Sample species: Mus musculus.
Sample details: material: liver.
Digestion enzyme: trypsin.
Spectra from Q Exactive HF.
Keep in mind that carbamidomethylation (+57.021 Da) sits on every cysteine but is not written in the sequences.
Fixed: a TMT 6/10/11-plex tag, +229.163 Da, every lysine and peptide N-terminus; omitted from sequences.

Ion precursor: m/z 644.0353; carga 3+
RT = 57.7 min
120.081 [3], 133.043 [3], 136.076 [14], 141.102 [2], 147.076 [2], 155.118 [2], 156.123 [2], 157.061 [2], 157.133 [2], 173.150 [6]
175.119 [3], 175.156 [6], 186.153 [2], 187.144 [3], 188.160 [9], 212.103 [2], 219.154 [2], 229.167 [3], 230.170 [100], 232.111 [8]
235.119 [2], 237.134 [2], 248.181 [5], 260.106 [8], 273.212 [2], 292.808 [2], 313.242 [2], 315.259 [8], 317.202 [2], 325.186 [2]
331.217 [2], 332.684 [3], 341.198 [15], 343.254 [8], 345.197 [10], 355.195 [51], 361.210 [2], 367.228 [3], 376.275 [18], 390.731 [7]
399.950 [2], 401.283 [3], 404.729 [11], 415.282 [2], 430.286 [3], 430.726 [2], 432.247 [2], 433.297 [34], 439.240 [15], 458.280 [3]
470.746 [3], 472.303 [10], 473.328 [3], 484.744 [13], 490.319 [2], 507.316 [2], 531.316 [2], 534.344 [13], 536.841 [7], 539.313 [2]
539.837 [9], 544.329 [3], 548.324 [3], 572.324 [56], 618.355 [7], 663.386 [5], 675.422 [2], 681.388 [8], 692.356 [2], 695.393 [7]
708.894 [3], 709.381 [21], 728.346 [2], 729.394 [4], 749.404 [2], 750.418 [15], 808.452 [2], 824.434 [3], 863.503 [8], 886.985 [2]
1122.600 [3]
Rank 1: IKENYEFN(deam)GK (near certain)
Mods: deamidation on N8
Formula: C80[13C]12H143N16[15N]3O25
Theoretical neutral mass: 1929.0816 Da
Precursor mass error: +1.3 ppm
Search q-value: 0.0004
Observed mass: 1929.084 Da
Order not fixed by the main ion series: K2-E3
Identified fragments: 230.170 [intact tag], 433.297 [y2], 376.275 [y1], 136.076 [immonium Y], 472.303 [b4^2], 343.254 [b1], 315.259 [a1], 695.393 [y4], 618.355 [b6^2], 548.324 [y3], 120.081 [immonium F], 824.434 [y5], 415.282 [b3^2], 749.404 [b8^2]